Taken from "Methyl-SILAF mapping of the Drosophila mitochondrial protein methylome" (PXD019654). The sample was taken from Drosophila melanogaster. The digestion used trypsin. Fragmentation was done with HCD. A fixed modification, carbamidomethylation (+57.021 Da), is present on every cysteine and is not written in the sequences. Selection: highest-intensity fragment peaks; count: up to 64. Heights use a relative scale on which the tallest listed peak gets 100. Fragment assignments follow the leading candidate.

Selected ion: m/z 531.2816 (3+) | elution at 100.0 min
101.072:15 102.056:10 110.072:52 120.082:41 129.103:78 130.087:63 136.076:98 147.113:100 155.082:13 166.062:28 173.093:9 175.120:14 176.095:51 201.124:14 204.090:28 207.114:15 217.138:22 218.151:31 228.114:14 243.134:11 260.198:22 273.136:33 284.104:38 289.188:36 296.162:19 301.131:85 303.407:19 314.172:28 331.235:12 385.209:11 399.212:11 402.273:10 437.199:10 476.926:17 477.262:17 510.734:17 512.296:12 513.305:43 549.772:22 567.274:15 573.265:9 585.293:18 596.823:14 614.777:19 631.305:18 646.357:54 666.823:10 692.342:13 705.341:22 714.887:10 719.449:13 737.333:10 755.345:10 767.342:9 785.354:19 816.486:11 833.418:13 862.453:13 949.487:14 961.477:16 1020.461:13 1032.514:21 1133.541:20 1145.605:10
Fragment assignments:
147.113  y1 +K
260.198  y2 +L
331.235  y3 +A
719.449  y6 +FLQ
596.823  y10^2
646.357  y11^2 +V
714.887  y12^2 +H
476.926  y12^3
301.131  b2 +YH
437.199  b7^2
1020.461  b8 +F
510.734  b8^2
1133.541  b9 +L
567.274  b9^2
631.305  b10^2 +Q
666.823  b11^2 +A
129.103  y1-H2O
130.087  y1-NH3
273.136  a2
101.072  Imm-Q
110.072  Imm-H
120.082  Imm-F
136.076  Imm-Y
477.262  y12^3 iso1
Ranking:
1. YHVDRSDFLQALK	99%
Mods: none
Calculated mass: 1590.8154 Da
Precursor mass error: +4.7 ppm
Backbone bonds with an ion: 9 of 12
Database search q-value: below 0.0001
Species: Drosophila melanogaster
Order not shown by the fragments: D4-D7